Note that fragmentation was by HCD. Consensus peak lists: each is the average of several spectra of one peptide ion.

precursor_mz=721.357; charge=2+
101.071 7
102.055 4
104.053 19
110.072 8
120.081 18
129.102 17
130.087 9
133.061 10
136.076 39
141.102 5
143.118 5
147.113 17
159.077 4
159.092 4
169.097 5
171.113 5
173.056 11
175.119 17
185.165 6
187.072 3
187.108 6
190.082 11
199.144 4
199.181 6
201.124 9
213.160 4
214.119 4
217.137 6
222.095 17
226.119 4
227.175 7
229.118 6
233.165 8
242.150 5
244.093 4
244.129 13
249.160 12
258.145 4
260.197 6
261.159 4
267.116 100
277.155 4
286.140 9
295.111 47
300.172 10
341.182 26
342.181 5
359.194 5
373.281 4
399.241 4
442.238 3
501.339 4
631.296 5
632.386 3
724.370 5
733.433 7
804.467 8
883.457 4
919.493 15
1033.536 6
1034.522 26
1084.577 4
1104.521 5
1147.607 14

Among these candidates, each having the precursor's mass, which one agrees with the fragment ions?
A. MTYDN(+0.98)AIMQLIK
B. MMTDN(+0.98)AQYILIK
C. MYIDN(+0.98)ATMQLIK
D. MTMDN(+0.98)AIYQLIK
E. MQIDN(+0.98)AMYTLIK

Choice C, MYIDN(+0.98)ATMQLIK. Matched ions (b and y): 5 for A, 3 for B, 11 for C, 4 for D and 3 for E.

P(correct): 99%
Ion assignments:
147.113 → y1
260.197 → y2
373.281 → y3
501.339 → y4
632.386 → y5
733.433 → y6
804.467 → y7
919.493 → y8
1034.522 → y9
1147.607 → y10
295.111 → b2
129.102 → y1-H2O
130.087 → y1-NH3
267.116 → a2
159.077 → N(+0.98)A-CO internal
187.072 → N(+0.98)A internal
199.181 → LI-CO internal
201.124 → ID-CO internal
227.175 → LI internal
229.118 → ID internal
242.150 → QL internal
249.160 → YI-CO internal
277.155 → YI internal
101.071 → immonium Q
104.053 → immonium M
136.076 → immonium Y